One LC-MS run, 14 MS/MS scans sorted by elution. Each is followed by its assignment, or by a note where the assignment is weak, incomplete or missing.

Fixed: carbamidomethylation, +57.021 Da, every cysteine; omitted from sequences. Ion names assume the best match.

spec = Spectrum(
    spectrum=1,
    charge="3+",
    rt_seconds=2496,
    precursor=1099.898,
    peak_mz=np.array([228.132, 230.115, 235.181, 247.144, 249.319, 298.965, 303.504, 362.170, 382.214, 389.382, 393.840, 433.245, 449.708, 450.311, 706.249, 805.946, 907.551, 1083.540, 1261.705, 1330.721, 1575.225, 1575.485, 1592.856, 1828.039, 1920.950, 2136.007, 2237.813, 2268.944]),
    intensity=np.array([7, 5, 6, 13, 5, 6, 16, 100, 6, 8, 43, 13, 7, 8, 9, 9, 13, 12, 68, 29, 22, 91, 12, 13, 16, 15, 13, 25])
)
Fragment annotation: 907.551 = y8, 1261.705 = y11, 247.144 = b2, 362.170 = b3
Rank 1: VFDVQTQSGTVTINSETQTPQEHRPVVATK
How sure: possible, 60%
Other contenders: none of these [possible, 40%]

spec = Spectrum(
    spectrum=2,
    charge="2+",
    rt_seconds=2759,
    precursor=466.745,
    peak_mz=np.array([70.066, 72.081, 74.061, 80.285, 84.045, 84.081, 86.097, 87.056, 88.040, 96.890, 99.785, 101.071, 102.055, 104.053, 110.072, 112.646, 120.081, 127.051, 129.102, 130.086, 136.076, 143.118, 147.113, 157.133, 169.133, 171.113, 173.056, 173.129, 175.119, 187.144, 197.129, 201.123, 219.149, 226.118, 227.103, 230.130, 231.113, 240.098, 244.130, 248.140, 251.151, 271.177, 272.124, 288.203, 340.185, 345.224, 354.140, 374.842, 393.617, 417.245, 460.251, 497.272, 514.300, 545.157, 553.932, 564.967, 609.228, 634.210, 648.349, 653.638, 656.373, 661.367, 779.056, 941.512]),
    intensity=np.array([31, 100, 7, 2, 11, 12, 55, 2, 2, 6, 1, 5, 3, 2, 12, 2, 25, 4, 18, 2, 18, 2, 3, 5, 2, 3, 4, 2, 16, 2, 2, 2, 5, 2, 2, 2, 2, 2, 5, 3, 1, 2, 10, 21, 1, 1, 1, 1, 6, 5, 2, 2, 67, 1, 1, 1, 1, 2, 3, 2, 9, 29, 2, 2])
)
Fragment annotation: 175.119 = y1, 288.203 = y2, 417.245 = y3, 514.300 = y4, 661.367 = y5, 173.056 = b2, 272.124 = b3, 271.177 = y2-NH3, 497.272 = y4-NH3, 244.130 = a3, 227.103 = internal PE, 340.185 = internal PEI, 70.066 = imm. P, 72.081 = imm. V, 84.045 = imm. E-H2O, 86.097 = imm. L/I, 88.040 = imm. D, 102.055 = imm. E, 120.081 = imm. F
Rank 1: GDVFPEIR
How sure: confident, 99%
Modified residues: none | Molecular formula: C42H65N11O13 | Source protein: Laminin subunit alpha-1 (A0A5K4FDV5)

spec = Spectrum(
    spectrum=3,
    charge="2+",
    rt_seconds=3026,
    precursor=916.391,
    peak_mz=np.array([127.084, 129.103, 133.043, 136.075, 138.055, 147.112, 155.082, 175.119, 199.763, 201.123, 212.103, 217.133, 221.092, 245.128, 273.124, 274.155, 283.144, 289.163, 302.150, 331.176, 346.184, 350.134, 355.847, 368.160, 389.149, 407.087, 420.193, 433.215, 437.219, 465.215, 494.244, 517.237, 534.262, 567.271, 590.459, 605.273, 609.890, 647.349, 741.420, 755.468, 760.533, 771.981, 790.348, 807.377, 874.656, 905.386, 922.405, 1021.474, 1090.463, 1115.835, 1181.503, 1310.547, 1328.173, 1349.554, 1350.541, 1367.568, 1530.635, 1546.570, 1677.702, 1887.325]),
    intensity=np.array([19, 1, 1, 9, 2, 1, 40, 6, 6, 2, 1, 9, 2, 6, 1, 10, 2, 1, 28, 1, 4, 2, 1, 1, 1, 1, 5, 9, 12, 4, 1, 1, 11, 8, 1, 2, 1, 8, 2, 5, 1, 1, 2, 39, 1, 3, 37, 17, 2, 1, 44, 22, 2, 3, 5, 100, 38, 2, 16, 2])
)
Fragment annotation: 175.119 = y1, 289.163 = y2, 346.184 = y3, 433.215 = y4, 534.262 = y5, 647.349 = y6, 807.377 = y7, 922.405 = y8, 1021.474 = y9, 1181.503 = y10, 1310.547 = y11, 1367.568 = y12, 1530.635 = y13, 1677.702 = y14, 155.082 = b2, 302.150 = b3, 465.215 = b4, 517.237 = y5-NH3, 790.348 = y7-NH3, 905.386 = y8-NH3, 1349.554 = y12-H2O, 1350.541 = y12-NH3, 127.084 = a2, 274.155 = a3, 437.219 = a4, 217.133 = internal PF-CO, 221.092 = internal YG, 245.128 = internal PF, 350.134 = internal YGE, 368.160 = internal FYG, 389.149 = internal ECV, 133.043 = imm. C(cam), 136.075 = imm. Y
Rank 1: GPFYGECVDCLTSGNR
How sure: confident, 99%
Modified residues: only the fixed ones | Molecular formula: C76H114N22O27S2 | Source protein: UPF0506 domain-containing protein (c18731_g1_i1, A0A146MG43)

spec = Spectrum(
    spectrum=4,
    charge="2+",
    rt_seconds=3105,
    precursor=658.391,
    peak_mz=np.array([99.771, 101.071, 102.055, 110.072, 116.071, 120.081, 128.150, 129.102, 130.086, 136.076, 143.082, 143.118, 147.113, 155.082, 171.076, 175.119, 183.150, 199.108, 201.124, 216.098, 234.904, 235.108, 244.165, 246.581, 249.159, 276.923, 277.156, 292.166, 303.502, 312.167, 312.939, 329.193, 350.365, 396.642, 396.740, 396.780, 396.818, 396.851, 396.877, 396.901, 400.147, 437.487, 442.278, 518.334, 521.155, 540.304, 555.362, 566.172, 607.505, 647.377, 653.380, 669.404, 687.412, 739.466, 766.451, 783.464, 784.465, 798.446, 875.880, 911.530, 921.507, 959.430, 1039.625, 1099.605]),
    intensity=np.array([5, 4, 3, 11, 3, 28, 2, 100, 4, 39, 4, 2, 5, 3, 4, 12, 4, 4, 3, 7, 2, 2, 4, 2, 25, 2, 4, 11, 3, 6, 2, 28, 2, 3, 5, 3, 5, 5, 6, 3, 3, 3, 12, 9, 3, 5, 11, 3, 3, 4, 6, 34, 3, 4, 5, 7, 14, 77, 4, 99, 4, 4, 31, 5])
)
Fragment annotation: 175.119 = y1, 329.193 = y3, 442.278 = y4, 555.362 = y5, 669.404 = y6, 798.446 = y7, 911.530 = y8, 1039.625 = y9, 277.156 = b2, 518.334 = b4, 647.377 = b5, 312.167 = y3-NH3, 249.159 = a2, 155.082 = internal PG, 292.166 = internal YK, 102.055 = imm. E, 136.076 = imm. Y
Rank 1: LYKIENLLPGR
How sure: confident, 99%
Modified residues: none | Molecular formula: C61H102N16O16

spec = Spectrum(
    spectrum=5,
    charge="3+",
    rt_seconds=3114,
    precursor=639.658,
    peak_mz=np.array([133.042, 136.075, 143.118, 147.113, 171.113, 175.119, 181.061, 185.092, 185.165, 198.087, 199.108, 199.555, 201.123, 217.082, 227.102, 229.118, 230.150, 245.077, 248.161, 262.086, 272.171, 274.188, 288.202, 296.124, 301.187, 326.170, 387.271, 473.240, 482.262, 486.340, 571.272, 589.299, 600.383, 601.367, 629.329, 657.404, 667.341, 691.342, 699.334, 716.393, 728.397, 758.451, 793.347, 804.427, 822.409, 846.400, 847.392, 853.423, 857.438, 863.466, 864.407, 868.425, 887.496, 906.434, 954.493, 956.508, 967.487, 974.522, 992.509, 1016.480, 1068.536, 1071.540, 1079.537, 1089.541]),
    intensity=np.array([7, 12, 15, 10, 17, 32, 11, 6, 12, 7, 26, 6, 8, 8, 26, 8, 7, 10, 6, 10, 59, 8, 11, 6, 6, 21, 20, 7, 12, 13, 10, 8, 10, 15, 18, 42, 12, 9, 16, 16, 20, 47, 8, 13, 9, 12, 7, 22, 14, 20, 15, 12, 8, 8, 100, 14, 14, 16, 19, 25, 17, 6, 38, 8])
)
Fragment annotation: 175.119 = y1, 274.188 = y2, 387.271 = y3, 486.340 = y4, 600.383 = y5, 657.404 = y6, 758.451 = y7, 887.496 = y8, 974.522 = y9, 956.508 = y9-H2O, 1071.540 = y10-H2O, 198.087 = b3-H2O
Rank 1: GTGIDEVGVDSETGNVLVR
How sure: confident, 99%
Modified residues: none | Molecular formula: C79H133N23O32 | Source protein: GDP-mannose 4,6-dehydratase (GMD, E2EAJ1)

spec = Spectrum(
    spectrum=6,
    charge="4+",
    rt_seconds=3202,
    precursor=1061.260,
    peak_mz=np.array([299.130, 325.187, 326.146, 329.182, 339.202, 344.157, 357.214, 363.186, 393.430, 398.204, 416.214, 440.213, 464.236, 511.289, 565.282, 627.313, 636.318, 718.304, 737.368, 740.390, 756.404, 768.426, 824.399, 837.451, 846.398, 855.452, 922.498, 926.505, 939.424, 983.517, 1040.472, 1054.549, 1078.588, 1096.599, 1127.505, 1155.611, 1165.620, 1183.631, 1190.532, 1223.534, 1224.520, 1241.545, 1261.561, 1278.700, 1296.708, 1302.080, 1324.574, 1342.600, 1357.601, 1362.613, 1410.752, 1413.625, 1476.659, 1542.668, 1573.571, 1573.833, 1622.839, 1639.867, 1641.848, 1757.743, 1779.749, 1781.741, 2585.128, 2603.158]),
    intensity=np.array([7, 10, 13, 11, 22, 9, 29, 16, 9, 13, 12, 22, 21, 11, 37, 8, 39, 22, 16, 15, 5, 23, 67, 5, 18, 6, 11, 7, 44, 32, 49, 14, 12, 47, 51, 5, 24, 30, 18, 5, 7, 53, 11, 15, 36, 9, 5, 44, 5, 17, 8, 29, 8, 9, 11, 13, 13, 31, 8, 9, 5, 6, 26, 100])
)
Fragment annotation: 363.186 = y3, 464.236 = y4, 565.282 = y5, 636.318 = y6, 737.368 = y7, 824.399 = y8, 939.424 = y9, 1040.472 = y10, 1127.505 = y11, 1241.545 = y12, 1342.600 = y13, 1413.625 = y14, 1542.668 = y15, 1757.743 = y17, 2603.158 = y24, 1302.080 = y24++, 357.214 = b3, 768.426 = b7, 855.452 = b8, 983.517 = b9, 1096.599 = b10, 1183.631 = b11, 1296.708 = b12, 1410.752 = b13, 756.404 = b14++, 1639.867 = b15, 1223.534 = y12-H2O, 1224.520 = y12-NH3, 1324.574 = y13-H2O, 2585.128 = y24-H2O, 1357.601 = y25-NH3++, 339.202 = b3-H2O, 837.451 = b8-H2O, 1078.588 = b10-H2O, 1165.620 = b11-H2O, 1278.700 = b12-H2O, 1622.839 = b15-NH3, 325.187 = internal LPN, 326.146 = internal NTQ-H2O, 329.182 = internal LSQ, 344.157 = internal NTQ, 416.214 = internal SLSQ, 440.213 = internal PLND, 627.313 = internal PNSLSQ, 718.304 = internal PLNDYD
Rank 1: DKLPNSLSQISINTQPLNDYDKSQEATNSTDSTATTDTK
How sure: confident, 98%
Modified residues: none | Molecular formula: C175H285N49O73

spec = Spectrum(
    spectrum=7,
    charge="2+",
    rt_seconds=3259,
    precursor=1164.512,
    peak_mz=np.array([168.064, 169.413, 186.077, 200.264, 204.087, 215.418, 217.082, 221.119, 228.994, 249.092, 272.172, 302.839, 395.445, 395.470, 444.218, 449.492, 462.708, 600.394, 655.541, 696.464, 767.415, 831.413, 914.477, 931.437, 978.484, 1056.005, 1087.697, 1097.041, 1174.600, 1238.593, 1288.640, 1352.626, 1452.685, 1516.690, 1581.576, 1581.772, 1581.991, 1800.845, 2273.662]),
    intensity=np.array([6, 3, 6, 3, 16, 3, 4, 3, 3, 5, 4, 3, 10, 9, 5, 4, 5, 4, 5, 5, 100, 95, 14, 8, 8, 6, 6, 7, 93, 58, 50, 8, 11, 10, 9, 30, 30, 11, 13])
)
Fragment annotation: 831.413 = y9, 978.484 = y10, 1238.593 = y12, 1352.626 = y13, 249.092 = b2, 767.415 = y9-CH4SO, 914.477 = y10-CH4SO, 1174.600 = y12-CH4SO, 1288.640 = y13-CH4SO
Rank 1: TM[Oxidation]SEGQYYNPYFPGGGIGM[Oxidation]AR
How sure: probable, 90%
Modified residues: oxidation on M2 and oxidation on M19 | Molecular formula: C102H146N26O33S2 | Source protein: Cytochrome C1, putative (G4LZ24)

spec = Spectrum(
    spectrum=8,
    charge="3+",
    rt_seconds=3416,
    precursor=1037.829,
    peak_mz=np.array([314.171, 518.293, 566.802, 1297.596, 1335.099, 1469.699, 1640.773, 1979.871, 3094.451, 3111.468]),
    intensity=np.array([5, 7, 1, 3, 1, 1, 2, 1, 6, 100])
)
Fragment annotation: 518.293 = y4, 566.802 = y9++, 1640.773 = y13, 314.171 = b3, 1979.871 = b17, 1297.596 = b22++, 3111.468 = precursor
Rank 1: ALEISEQESAQREESYEETIRDLTER
How sure: possible, 60%
Other contenders: none of these [possible, 40%]

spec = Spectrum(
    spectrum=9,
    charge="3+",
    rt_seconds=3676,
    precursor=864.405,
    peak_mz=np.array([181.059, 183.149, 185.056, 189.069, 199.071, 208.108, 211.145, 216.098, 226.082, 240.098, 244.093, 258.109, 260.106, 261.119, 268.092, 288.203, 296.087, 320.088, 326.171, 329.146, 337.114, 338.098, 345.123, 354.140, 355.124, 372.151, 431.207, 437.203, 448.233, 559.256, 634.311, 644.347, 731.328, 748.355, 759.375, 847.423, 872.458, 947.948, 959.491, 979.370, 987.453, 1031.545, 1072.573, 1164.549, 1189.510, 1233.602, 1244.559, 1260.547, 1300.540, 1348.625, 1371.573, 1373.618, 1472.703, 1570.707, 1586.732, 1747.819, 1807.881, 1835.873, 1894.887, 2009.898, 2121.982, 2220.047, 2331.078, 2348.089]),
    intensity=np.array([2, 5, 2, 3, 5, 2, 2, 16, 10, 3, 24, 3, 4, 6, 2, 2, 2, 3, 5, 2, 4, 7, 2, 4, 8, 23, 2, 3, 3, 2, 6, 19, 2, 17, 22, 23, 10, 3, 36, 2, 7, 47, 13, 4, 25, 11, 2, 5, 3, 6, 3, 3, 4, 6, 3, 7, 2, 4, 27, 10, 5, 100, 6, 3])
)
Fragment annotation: 288.203 = y2, 448.233 = y3, 634.311 = y4, 748.355 = y5, 847.423 = y6, 1031.545 = y8, 1233.602 = y10, 1348.625 = y11, 1747.819 = y15, 1894.887 = y16, 947.948 = y16++, 2009.898 = y17, 2220.047 = y19, 2348.089 = y20, 244.093 = b2, 372.151 = b3, 431.207 = y3-NH3, 731.328 = y5-NH3, 2331.078 = y20-NH3, 226.082 = b2-H2O, 354.140 = b3-H2O, 355.124 = b3-NH3, 216.098 = a2, 183.149 = internal PI-CO, 211.145 = internal PI, 240.098 = internal EQ-H2O, 258.109 = internal EQ, 326.171 = internal PID
Rank 1: NEQPIDFGGERDSDAIVNWCLR
How sure: confident, 99%
Modified residues: only the fixed ones | Molecular formula: C110H167N33O38S | Source protein: Protein disulfide-isomerase (G4LYC3)

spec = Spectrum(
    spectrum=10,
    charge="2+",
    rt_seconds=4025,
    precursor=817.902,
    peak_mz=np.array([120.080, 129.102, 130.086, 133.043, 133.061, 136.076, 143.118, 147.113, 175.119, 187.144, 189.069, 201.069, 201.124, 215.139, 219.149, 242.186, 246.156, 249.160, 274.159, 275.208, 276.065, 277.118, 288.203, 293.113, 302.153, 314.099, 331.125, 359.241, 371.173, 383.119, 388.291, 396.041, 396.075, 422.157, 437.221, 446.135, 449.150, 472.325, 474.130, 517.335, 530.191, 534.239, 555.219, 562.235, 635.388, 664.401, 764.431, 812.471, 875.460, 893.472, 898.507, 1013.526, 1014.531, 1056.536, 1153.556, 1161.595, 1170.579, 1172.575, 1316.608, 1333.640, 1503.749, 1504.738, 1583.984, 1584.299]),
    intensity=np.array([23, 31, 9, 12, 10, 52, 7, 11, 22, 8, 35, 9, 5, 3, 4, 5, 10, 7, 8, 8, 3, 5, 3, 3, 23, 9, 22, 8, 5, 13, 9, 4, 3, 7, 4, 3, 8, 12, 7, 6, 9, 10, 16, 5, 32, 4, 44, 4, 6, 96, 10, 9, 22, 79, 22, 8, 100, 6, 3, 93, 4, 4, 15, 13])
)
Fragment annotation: 175.119 = y1, 246.156 = y2, 359.241 = y3, 472.325 = y4, 635.388 = y5, 764.431 = y6, 893.472 = y7, 1056.536 = y8, 1170.579 = y9, 1333.640 = y10, 1503.749 = y12, 189.069 = b2, 302.153 = b3, 875.460 = y7-H2O, 1153.556 = y9-NH3, 1316.608 = y10-NH3, 562.235 = b5-NH3, 274.159 = a3, 293.113 = internal YE, 422.157 = internal YEE, 136.076 = imm. Y
Rank 1: MGIYNYEEYLLAR
How sure: confident, 99%
Modified residues: none | Molecular formula: C75H111N17O22S

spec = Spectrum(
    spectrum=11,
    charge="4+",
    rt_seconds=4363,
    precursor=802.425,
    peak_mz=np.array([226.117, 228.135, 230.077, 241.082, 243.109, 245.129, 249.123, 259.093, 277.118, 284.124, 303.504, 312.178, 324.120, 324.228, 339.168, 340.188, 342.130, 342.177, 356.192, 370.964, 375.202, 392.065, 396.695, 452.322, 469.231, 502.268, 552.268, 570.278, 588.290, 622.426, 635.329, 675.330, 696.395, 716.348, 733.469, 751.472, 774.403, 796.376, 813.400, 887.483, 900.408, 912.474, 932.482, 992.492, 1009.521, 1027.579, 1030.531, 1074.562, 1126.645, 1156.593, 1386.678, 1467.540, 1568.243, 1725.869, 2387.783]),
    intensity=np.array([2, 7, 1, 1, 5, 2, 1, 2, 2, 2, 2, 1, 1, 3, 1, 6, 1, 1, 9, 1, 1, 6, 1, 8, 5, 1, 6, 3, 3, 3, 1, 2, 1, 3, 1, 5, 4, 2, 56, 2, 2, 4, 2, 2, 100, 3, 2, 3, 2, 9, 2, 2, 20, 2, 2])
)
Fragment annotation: 312.178 = y2, 588.290 = y4, 716.348 = y5, 813.400 = y6, 912.474 = y7, 1009.521 = y8, 1156.593 = y9, 1386.678 = y11, 1725.869 = y14, 228.135 = b2, 356.192 = b3, 1030.531 = b9, 570.278 = y4-H2O, 796.376 = y6-NH3, 992.492 = y8-NH3, 339.168 = b3-NH3, 900.408 = b8-NH3, 226.117 = internal PQ, 241.082 = internal EE-H2O, 243.109 = internal NQ, 245.129 = internal FP, 249.123 = internal TF, 259.093 = internal EE, 277.118 = internal FE, 324.228 = internal PLL, 340.188 = internal PIE, 342.177 = internal NQV, 375.202 = internal QVF, 452.322 = internal IKPL, 469.231 = internal PIEE
Rank 1: INQVFEEGIKPLLPIEETFPVPQEFHR
How sure: probable, 90%
Modified residues: none | Molecular formula: C150H228N36O42 | Source protein: Vigilin (A0A5K4FAU6)

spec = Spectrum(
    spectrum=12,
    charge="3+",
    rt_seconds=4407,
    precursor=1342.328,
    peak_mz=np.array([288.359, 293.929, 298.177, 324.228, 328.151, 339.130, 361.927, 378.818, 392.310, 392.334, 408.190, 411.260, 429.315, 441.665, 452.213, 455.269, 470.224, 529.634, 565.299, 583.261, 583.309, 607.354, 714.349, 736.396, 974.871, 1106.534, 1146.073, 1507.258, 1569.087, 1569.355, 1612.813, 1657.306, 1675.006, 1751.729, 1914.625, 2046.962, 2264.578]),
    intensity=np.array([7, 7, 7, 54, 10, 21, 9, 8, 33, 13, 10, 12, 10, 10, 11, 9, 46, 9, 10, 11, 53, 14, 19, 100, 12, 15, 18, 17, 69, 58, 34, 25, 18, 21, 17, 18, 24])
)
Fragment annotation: 607.354 = y5, 736.396 = y6, 1106.534 = y10, 1612.813 = y29++, 470.224 = b5, 583.309 = b6, 714.349 = b7, 339.130 = b4-H2O, 452.213 = b5-H2O, 565.299 = b6-H2O, 298.177 = internal SPI, 324.228 = internal PIL, 411.260 = internal SPIL, 455.269 = internal PILM
Rank 1: DGSPILMSPDGDYFVIQDQGQSLTVVRPTGDEVGIYR
How sure: possible, 60%
Other contenders: none of these [possible, 40%]

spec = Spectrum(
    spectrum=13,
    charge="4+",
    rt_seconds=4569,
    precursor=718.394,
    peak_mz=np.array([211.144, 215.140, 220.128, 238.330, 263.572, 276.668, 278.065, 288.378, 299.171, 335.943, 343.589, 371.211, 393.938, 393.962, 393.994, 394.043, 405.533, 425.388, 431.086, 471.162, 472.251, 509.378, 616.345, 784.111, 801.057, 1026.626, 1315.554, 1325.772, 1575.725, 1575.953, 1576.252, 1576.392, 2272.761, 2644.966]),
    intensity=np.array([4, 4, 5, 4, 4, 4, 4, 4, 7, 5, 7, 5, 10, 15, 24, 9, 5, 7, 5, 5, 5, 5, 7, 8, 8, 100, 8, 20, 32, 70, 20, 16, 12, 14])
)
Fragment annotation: 1026.626 = y9, 1325.772 = y12, 299.171 = b3
Rank 1: AVQAVSAAFEGATGTALGEIPLIEASIRK
How sure: possible, 60%
Other contenders: none of these [possible, 40%]

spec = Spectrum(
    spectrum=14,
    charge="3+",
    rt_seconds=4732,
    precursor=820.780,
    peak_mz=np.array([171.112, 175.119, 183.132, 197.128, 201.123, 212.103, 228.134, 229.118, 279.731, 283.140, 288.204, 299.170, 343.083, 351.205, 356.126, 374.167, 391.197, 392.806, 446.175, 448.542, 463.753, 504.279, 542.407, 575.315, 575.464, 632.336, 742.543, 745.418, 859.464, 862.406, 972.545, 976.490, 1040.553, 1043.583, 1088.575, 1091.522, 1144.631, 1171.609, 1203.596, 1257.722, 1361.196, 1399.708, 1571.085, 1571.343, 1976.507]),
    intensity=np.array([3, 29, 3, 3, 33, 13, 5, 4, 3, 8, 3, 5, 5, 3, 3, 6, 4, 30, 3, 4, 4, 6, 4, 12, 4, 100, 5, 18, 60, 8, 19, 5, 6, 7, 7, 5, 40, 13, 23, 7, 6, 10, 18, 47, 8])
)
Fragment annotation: 175.119 = y1, 391.197 = y3, 504.279 = y4, 575.315 = y5, 632.336 = y6, 745.418 = y7, 859.464 = y8, 972.545 = y9, 1043.583 = y10, 1144.631 = y11, 1257.722 = y12, 229.118 = b2, 1203.596 = b11, 374.167 = y3-NH3, 1399.708 = b13-H2O, 201.123 = a2, 171.112 = internal LG, 212.103 = internal PN, 228.134 = internal LN, 283.140 = internal PNA, 299.170 = internal NAL
Rank 1: DLPNALAEHELITALNLGAITDR
How sure: probable, 90%
Modified residues: none | Molecular formula: C107H178N30O36 | Source protein: ADP-ribosylation factor-like 10, arl10 (G4VC98)

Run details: The sample was sourced from Schistosoma mansoni. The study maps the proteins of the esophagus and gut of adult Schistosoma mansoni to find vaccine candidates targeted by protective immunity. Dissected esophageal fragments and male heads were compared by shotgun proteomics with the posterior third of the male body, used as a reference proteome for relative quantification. The sample: material: esophageal fragment; time: adult, 45 days after mouse infection. Protein cleavage by trypsin.